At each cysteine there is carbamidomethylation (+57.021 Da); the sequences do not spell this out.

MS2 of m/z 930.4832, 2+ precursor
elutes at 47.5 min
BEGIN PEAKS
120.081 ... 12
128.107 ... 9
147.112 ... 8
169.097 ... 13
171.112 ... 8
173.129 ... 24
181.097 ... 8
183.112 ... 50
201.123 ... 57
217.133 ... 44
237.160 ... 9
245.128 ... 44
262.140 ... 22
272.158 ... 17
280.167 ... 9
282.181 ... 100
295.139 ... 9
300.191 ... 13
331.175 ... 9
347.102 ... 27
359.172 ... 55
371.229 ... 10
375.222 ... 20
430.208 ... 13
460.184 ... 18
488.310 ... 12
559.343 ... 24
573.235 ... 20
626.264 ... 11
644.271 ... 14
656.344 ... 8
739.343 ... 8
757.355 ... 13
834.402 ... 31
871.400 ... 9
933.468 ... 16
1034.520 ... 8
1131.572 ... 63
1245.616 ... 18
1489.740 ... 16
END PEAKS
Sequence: VTVAPFNPTVCDALLDK [high]
Elemental formula: C83H134N20O26S | Monoisotopic mass: 1858.9499 Da | Error: +1.1 ppm | Bond coverage: 13 of 16 | Observed mass: 1858.952 Da
What each peak is: 147.112 [y1+], 262.140 [y2+], 375.222 [y3+], 488.310 [y4+], 559.343 [y5+], 834.402 [y7+], 933.468 [y8+], 1034.520 [y9+], 1131.572 [y10+], 1245.616 [y11+], 1489.740 [y13+], 201.123 [b2+], 300.191 [b3+], 371.229 [b4+], 183.112 [b2-H2O+], 282.181 [b3-H2O+], 173.129 [a2+], 169.097 [int(AP)], 171.112 [int(VA)], 217.133 [int(PF-CO)], 245.128 [int(PF)], 272.158 [int(TVA)], 347.102 [int(CDA)], 359.172 [int(PFN)], 430.208 [int(APFN)], 460.184 [int(CDAL)], 573.235 [int(PTVCD)], 644.271 [int(PTVCDA)], 656.344 [int(PFNPTV)], 120.081 [imm F]

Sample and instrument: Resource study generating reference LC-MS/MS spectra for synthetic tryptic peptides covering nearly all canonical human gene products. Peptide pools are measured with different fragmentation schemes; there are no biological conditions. Recorded for this sample: run type: standard. Acquired with HCD fragmentation. Sample: chemically synthesised peptides.